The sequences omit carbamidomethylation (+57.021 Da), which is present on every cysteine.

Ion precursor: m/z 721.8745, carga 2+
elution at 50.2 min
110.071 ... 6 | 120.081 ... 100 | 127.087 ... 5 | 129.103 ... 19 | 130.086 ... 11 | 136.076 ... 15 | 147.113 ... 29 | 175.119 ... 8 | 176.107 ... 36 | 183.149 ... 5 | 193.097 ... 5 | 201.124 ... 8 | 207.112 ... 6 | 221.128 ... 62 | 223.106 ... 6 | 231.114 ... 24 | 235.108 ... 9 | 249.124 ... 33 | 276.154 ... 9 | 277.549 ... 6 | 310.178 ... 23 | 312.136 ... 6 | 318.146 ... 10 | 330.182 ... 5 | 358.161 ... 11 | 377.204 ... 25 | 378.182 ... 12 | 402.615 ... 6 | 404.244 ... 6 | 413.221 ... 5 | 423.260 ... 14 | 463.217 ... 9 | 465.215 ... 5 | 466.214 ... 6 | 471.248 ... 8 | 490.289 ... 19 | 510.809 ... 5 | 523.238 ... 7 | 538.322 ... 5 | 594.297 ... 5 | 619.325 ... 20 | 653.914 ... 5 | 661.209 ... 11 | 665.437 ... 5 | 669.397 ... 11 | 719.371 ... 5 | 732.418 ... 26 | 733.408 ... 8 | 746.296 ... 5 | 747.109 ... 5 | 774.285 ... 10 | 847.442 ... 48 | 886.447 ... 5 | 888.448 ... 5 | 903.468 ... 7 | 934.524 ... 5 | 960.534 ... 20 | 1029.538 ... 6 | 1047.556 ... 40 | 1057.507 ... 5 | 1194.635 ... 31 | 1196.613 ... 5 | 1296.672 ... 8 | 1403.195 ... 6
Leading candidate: FTFSLDIEITEK (firm, 99%)
Monoisotopic mass: 1441.7341 Da
Mass error: +0.3 ppm
Intensity explained: 66%
Cleavages seen: 10 of 11
Neutral mass: 1441.734 Da
Order taken from the database: F1-T2
Labelled peaks:
110.071 ... 6 "unknown" | 120.081 ... 100 "imm. F" | 127.087 ... 5 "unknown" | 129.103 ... 19 "y1-H2O" | 130.086 ... 11 "y1-NH3" | 136.076 ... 15 "unknown" | 147.113 ... 29 "y1" | 175.119 ... 8 "unknown" | 176.107 ... 36 "unknown" | 183.149 ... 5 "unknown" | 193.097 ... 5 "unknown" | 201.124 ... 8 "internal SL" | 207.112 ... 6 "internal FS-CO" | 221.128 ... 62 "a2" | 223.106 ... 6 "unknown" | 231.114 ... 24 "b2-H2O" | 235.108 ... 9 "internal FS" | 249.124 ... 33 "b2" | 276.154 ... 9 "y2" | 277.549 ... 6 "unknown" | 310.178 ... 23 "unknown" | 312.136 ... 6 "unknown" | 318.146 ... 10 "unknown" | 330.182 ... 5 "unknown" | 358.161 ... 11 "internal DIE" | 377.204 ... 25 "y3" | 378.182 ... 12 "b3-H2O" | 402.615 ... 6 "unknown" | 404.244 ... 6 "unknown" | 413.221 ... 5 "unknown" | 423.260 ... 14 "unknown" | 463.217 ... 9 "internal FSLD" | 465.215 ... 5 "b4-H2O" | 466.214 ... 6 "unknown" | 471.248 ... 8 "internal LDIE" | 490.289 ... 19 "y4" | 510.809 ... 5 "unknown" | 523.238 ... 7 "unknown" | 538.322 ... 5 "unknown" | 594.297 ... 5 "unknown" | 619.325 ... 20 "y5" | 653.914 ... 5 "unknown" | 661.209 ... 11 "unknown" | 665.437 ... 5 "unknown" | 669.397 ... 11 "unknown" | 719.371 ... 5 "unknown" | 732.418 ... 26 "y6" | 733.408 ... 8 "unknown" | 746.296 ... 5 "unknown" | 747.109 ... 5 "unknown" | 774.285 ... 10 "unknown" | 847.442 ... 48 "y7" | 886.447 ... 5 "unknown" | 888.448 ... 5 "unknown" | 903.468 ... 7 "unknown" | 934.524 ... 5 "unknown" | 960.534 ... 20 "y8" | 1029.538 ... 6 "y9-H2O" | 1047.556 ... 40 "y9" | 1057.507 ... 5 "unknown" | 1194.635 ... 31 "y10" | 1196.613 ... 5 "unknown" | 1296.672 ... 8 "unknown" | 1403.195 ... 6 "unknown"

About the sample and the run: Recorded for this sample: run type: standard. Precursors were fragmented using HCD. Source: synthetic peptides.